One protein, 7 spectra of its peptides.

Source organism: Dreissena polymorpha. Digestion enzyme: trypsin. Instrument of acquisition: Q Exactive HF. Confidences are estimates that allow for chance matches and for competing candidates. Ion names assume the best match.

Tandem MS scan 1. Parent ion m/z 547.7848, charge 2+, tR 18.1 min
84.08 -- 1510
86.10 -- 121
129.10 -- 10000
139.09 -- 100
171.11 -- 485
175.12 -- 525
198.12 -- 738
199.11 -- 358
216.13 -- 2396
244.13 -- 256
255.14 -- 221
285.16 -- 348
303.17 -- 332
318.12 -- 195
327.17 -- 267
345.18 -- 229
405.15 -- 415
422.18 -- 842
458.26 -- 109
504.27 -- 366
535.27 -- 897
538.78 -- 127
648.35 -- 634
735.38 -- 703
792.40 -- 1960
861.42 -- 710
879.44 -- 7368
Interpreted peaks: y1 at 175.12, y3 at 422.18, y4 at 535.27, y5 at 648.35, y6 at 735.38, y7 at 792.40, y8 at 879.44, y9++ at 504.27, b2 at 216.13, b3 at 303.17, y2-NH3 at 318.12, y3-NH3 at 405.15, y8-H2O at 861.42, b2-H2O at 198.12, b2-NH3 at 199.11, b3-H2O at 285.16, p-H2O++ at 538.78, int(SGSL) at 345.18, Imm-K-NH3 at 84.08, Imm-L/I at 86.10
Suggested sequence: SKSGSLISC[+57.0215]R (secure, 99%)

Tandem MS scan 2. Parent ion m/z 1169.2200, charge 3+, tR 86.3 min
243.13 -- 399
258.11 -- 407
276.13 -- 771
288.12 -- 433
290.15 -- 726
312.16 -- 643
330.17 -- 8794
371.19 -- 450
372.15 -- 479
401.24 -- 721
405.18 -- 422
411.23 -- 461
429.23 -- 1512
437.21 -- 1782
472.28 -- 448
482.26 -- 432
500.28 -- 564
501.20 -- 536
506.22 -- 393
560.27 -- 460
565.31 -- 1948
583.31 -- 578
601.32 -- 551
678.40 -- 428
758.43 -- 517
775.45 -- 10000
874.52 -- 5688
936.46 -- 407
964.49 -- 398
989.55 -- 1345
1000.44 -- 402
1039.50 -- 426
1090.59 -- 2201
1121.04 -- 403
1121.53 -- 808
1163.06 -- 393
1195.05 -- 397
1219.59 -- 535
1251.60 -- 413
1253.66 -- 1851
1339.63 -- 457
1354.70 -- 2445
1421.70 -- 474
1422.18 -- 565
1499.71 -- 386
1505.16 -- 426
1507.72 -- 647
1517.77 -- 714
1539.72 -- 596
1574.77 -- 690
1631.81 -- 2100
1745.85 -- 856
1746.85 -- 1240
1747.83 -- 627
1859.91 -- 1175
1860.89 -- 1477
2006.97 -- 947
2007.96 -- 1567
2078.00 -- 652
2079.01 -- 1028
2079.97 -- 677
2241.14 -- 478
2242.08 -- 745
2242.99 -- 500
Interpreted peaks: y2 at 290.15, y3 at 437.21, y4 at 565.31, y5 at 678.40, y6 at 775.45, y7 at 874.52, y8 at 989.55, y9 at 1090.59, y10 at 1253.66, y11 at 1354.70, y12 at 1517.77, y14 at 1631.81, y15 at 1745.85, y16 at 1859.91, y17 at 2006.97, y18 at 2078.00, y18++ at 1039.50, y19++ at 1121.04, b3 at 330.17, b4 at 429.23, b5 at 500.28, b6 at 601.32, b13 at 1499.71, b3-H2O at 312.16, b4-H2O at 411.23, b5-H2O at 482.26, b6-H2O at 583.31, a4 at 401.24, a5 at 472.28, int(EL) at 243.13, int(QE) at 258.11, int(FQ) at 276.13, int(QEL) at 371.19, int(FQE) at 405.18, int(TFQE) at 506.22, y15 13C at 1746.85, y17 13C at 2007.96, y18 13C at 2079.01
Suggested sequence: SELVATFQELM[+15.9949]YAFNNGGYTYTDVPIKFDR (probable, 90%)

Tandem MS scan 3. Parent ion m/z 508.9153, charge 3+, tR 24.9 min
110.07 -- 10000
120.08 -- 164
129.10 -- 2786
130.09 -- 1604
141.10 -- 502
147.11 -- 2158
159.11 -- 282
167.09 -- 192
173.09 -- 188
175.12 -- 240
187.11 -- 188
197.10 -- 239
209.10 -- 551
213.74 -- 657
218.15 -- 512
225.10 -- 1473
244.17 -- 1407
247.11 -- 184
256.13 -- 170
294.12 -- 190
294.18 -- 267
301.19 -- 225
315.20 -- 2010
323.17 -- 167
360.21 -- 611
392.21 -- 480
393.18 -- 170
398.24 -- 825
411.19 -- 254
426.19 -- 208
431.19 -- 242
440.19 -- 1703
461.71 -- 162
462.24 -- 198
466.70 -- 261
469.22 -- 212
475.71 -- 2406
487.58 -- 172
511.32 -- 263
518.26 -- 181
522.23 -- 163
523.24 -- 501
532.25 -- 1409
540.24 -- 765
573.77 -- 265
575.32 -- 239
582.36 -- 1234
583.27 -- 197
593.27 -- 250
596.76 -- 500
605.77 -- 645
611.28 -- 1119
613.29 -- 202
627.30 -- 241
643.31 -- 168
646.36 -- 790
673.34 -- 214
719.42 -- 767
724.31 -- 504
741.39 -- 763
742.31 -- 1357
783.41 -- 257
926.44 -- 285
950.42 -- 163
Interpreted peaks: y1 at 147.11, y2 at 218.15, y3 at 315.20, y4 at 462.24, y5 at 575.32, y6 at 646.36, y7 at 783.41, y7++ at 392.21, b2 at 225.10, b4 at 411.19, b5 at 540.24, b6 at 611.28, b7 at 742.31, b8++ at 440.19, b9 at 950.42, b9++ at 475.71, b10++ at 532.25, b11++ at 605.77, y1-H2O at 129.10, y1-NH3 at 130.09, y4-CH4SO at 398.24, y5-CH4SO at 511.32, y7-CH4SO at 719.42, y7-CH4SO++ at 360.21, b3-H2O at 294.12, b4-H2O at 393.18, b5-H2O at 522.23, b6-H2O at 593.27, b7-H2O at 724.31, b8-H2O++ at 431.19, b9-H2O++ at 466.70, b10-H2O++ at 523.24, b11-H2O++ at 596.76, a2 at 197.10, p-CH4SO+++ at 487.58, int(SV-CO) at 159.11, int(SV) at 187.11, int(HA) at 209.10, int(HAIM[+15.9949]) at 469.22, Imm-H at 110.07
Suggested sequence: HSSVEAMHAIM[+15.9949]PAK (secure, 99%)

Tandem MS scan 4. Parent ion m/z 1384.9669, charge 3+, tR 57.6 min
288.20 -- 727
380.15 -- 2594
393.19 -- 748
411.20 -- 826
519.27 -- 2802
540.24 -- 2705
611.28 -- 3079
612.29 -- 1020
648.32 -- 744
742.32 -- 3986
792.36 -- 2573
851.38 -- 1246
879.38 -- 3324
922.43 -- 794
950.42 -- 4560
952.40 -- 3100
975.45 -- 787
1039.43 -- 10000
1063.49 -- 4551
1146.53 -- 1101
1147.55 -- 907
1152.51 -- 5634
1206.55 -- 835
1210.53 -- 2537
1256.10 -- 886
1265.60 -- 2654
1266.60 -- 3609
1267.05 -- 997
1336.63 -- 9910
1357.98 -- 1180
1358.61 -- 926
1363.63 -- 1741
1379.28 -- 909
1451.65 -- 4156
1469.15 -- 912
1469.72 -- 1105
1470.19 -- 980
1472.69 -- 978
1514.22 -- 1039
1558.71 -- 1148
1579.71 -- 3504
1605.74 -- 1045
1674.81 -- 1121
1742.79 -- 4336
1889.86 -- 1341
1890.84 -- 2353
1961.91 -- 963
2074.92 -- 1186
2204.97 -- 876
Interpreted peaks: y2 at 288.20, y4 at 519.27, y5 at 648.32, y7 at 792.36, y8 at 952.40, y9 at 1039.43, y10 at 1152.51, y11 at 1265.60, y12 at 1336.63, y13 at 1451.65, y14 at 1579.71, y15 at 1742.79, y16 at 1889.86, y18 at 2074.92, y22++ at 1266.60, b4 at 411.20, b5 at 540.24, b6 at 611.28, b7 at 742.32, b8 at 879.38, b9 at 950.42, b10 at 1063.49, b11 at 1210.53, b18++ at 975.45, b4-H2O at 393.19, b11-CH4SO at 1146.53, a8 at 851.38, p-CH4SO+++ at 1363.63, p-NH3+++ at 1379.28
Suggested sequence: HSSVEAMHAIM[+15.9949]PAKDAEKENAFYQDALLSC[+57.0215]GSEAC[+57.0215]LR (secure, 99%)

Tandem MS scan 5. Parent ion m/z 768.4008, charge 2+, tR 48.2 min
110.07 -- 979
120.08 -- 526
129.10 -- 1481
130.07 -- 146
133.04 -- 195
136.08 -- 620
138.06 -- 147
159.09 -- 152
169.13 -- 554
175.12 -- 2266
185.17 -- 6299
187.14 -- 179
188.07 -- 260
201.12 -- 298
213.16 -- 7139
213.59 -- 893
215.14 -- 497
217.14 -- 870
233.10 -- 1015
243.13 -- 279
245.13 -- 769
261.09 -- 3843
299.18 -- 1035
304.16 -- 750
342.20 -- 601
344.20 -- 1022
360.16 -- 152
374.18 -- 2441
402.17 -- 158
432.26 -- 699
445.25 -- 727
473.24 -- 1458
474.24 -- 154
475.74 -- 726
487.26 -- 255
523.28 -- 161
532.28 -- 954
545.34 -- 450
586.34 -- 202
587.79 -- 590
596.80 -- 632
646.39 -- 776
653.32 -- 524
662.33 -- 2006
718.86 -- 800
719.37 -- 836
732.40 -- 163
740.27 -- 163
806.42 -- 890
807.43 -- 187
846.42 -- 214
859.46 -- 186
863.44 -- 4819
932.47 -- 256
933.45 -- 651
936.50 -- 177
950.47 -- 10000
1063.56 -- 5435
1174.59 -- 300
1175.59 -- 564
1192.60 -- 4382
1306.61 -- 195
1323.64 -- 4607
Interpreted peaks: y1 at 175.12, y2 at 304.16, y3 at 432.26, y4 at 545.34, y5 at 646.39, y6 at 806.42, y7 at 863.44, y8 at 950.47, y8++ at 475.74, y9 at 1063.56, y9++ at 532.28, y10 at 1192.60, y10++ at 596.80, y11 at 1323.64, y11++ at 662.33, y12++ at 718.86, b2 at 213.16, b3 at 344.20, b4 at 473.24, y7-NH3 at 846.42, y8-H2O at 932.47, y8-NH3 at 933.45, y9-H2O++ at 523.28, y10-H2O at 1174.59, y10-H2O++ at 587.79, y11-NH3 at 1306.61, y11-H2O++ at 653.32, a2 at 185.17, a4 at 445.25, int(TL-CO) at 187.14, int(LS) at 201.12, int(TL) at 215.14, int(LM-CO) at 217.14, int(ME-CO) at 233.10, int(EL) at 243.13, int(LM) at 245.13, int(ME) at 261.09, int(LME) at 374.18, int(LMEL) at 487.26, Imm-C(cam) at 133.04, y12++ 13C at 719.37
Suggested sequence: VLMELSGC[+57.0215]TLKER (secure, 99%)

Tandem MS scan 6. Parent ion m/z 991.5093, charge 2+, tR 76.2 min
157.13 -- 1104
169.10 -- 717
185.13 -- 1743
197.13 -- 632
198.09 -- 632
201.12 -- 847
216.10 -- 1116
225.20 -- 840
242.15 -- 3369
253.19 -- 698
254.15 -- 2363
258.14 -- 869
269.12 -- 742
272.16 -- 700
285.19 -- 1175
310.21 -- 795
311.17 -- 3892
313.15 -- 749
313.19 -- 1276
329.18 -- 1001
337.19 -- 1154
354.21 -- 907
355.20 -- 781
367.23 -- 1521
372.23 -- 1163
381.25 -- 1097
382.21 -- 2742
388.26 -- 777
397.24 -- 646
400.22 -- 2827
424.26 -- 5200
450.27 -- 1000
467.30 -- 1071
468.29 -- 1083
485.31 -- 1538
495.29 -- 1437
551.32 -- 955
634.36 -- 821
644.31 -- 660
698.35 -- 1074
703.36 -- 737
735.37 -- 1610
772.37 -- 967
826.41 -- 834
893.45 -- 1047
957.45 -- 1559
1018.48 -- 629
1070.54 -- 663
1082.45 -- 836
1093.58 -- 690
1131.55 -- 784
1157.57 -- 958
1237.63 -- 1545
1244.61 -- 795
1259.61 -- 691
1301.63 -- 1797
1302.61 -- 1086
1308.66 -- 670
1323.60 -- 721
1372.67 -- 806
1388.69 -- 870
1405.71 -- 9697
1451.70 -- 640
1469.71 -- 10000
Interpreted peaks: y3 at 388.26, y4 at 551.32, y5 at 698.35, y6 at 826.41, y7 at 957.45, y8 at 1070.54, y9 at 1157.57, y10 at 1244.61, y11 at 1301.63, y12 at 1372.67, y13 at 1469.71, y13++ at 735.37, b2 at 185.13, b3 at 242.15, b4 at 313.19, b5 at 400.22, y2-NH3 at 258.14, y5-CH4SO at 634.36, y7-CH4SO at 893.45, y9-CH4SO at 1093.58, y11-CH4SO at 1237.63, y12-CH4SO at 1308.66, y13-CH4SO at 1405.71, y13-H2O at 1451.70, y13-CH4SO++ at 703.36, b5-H2O at 382.21, b6-H2O at 495.29, a2 at 157.13, a4 at 285.19, a5 at 372.23, int(PA) at 169.10, int(GAS-H2O) at 198.09, int(SL) at 201.12, int(GAS) at 216.10, int(ASL-H2O) at 254.15, int(ASL) at 272.16, int(PAGS) at 313.15, int(LGAS) at 329.18
Suggested sequence: ALGASLPAGSSLMQM[+15.9949]YLQK (secure, 99%)

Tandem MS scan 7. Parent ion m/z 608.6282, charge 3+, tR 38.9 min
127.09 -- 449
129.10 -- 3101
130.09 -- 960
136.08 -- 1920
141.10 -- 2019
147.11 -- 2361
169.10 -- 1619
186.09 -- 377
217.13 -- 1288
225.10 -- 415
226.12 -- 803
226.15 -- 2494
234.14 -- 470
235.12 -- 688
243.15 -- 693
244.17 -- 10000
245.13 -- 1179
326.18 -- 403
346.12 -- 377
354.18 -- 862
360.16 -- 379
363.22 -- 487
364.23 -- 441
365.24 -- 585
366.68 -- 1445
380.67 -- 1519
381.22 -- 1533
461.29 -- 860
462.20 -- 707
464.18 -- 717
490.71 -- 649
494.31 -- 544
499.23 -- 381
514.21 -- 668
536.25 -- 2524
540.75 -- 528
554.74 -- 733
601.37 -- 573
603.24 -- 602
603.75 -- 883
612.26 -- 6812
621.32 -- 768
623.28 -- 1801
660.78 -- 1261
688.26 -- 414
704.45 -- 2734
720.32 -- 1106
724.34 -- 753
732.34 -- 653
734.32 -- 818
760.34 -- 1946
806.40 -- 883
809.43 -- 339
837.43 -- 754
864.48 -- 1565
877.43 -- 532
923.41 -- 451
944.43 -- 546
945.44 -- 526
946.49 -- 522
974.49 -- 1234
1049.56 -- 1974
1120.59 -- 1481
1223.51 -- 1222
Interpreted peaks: y1 at 147.11, y2 at 244.17, y5 at 601.37, b4 at 536.25, b5 at 623.28, b6 at 760.34, b6++ at 380.67, b7 at 923.41, b7++ at 462.20, b8++ at 490.71, b9++ at 554.74, b10 at 1223.51, b10++ at 612.26, b11++ at 660.78, b12++ at 734.32, y1-H2O at 129.10, y1-NH3 at 130.09, y2-H2O at 226.15, b10-NH3++ at 603.75, a6 at 732.34, int(GQ) at 186.09, int(PF-CO) at 217.13, int(SH) at 225.10, int(PF) at 245.13, int(DPF) at 360.16, int(YGQD) at 464.18, Imm-Y at 136.08
Suggested sequence: RYTDSHYGQDPFIPK (secure, 99%)

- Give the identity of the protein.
  Vitellogenin domain-containing protein (DPMN_192633, A0A9D4BFA6).